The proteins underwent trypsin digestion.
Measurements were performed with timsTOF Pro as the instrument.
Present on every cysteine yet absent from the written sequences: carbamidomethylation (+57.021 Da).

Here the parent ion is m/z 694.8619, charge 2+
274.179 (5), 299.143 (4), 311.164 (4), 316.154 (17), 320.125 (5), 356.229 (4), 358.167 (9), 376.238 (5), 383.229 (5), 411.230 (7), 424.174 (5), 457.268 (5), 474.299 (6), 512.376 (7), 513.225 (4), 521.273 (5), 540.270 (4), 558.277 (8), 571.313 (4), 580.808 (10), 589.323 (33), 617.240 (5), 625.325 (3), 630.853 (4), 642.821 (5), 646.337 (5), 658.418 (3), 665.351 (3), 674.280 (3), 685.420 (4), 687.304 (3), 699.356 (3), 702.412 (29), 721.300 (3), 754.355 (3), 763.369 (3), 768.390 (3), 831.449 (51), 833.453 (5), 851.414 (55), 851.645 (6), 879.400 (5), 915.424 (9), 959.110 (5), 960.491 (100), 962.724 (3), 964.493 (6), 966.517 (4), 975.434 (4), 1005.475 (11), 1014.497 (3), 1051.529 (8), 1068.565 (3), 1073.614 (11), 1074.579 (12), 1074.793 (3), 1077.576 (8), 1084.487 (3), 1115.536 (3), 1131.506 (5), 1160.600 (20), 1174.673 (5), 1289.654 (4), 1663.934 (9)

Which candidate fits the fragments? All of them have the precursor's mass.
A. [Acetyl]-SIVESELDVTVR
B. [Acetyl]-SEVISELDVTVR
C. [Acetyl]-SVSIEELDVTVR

Pick C, [Acetyl]-SVSIEELDVTVR. b and y ions matched: 8 for A, 9 for B and 12 for C.

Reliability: 99%
Interpreted peaks: 474.299 (y4), 589.323 (y5), 702.412 (y6), 831.449 (y7), 960.491 (y8), 1160.600 (y10), 580.808 (y10++), 316.154 (b3), 558.277 (b5), 687.304 (b6), 915.424 (b8), 1014.497 (b9), 1115.536 (b10), 457.268 (y4-NH3), 571.313 (y5-H2O), 540.270 (b5-H2O)